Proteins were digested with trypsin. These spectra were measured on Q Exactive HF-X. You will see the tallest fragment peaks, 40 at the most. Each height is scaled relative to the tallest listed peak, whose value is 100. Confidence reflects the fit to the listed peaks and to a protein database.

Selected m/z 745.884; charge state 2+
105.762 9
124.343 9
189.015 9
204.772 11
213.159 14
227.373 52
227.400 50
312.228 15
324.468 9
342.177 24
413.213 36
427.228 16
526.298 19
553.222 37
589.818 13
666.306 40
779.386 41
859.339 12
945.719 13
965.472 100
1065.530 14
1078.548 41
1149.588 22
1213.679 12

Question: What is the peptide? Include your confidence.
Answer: VNQAIWLLC(+45.99)TGAR (0.99)

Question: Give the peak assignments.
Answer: 553.22 y5; 666.31 y6 +L; 779.39 y7 +L; 965.47 y8 +W; 1078.55 y9 +I; 1149.59 y10 +A; 342.18 b3 +VNQ; 413.21 b4 +A; 526.30 b5 +I; 427.23 internal NQAI

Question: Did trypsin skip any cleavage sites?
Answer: None present.

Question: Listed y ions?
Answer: y5, y6, y7, y8, y9 and y10.